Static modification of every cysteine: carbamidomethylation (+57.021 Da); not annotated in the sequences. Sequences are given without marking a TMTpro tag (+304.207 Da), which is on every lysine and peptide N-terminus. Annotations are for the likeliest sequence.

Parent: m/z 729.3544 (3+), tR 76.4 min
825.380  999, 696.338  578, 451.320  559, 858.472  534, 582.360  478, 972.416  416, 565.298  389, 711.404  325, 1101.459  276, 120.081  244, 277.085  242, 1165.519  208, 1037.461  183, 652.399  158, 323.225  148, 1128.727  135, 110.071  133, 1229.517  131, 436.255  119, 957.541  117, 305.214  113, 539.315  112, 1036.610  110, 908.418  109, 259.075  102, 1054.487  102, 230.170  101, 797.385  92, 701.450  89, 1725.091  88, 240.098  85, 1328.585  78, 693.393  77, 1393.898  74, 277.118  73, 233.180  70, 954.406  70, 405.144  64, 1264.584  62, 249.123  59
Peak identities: 120.081 [F immonium], 249.123 [internal FE-CO], 259.075 [internal EM(ox)-H2O], 277.085 [internal EM(ox)], 277.118 [internal FE], 305.214 [cleaved tag], 405.144 [internal M(ox)EQ], 436.255 [b1], 451.320 [y1], 565.298 [b2], 582.360 [y2], 693.393 [y3-H2O], 696.338 [b3], 711.404 [y3], 797.385 [a4], 825.380 [b4], 858.472 [y4], 908.418 [b5-CH4SO], 954.406 [b5-H2O], 957.541 [y5], 972.416 [b5], 1037.461 [b6-CH4SO], 1101.459 [b6], 1165.519 [b7-CH4SO], 1229.517 [b7], 1264.584 [b8-CH4SO], 1328.585 [b8]
Top candidate: MEMEM(ox)EQVFEMK
Reliability: confident, 99%
Formula: C81[13C]14H154N16[15N]4O29S4; Monoisotopic mass: 2185.0425 Da; Precursor mass error: -0.5 ppm; Share of listed intensity explained: 83%; Bonds covered: 11 of 11; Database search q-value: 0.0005

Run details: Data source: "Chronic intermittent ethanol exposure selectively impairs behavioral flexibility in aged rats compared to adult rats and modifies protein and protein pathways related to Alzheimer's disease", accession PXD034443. organism=Rattus norvegicus. Conditions of this sample: material: hippocampus; time: aged (70 weeks old at start); tmt mix: ethanol gavage and water gavage rats; fraction: 21. Proteolysis was carried out with trypsin. Measured on Q Exactive HF.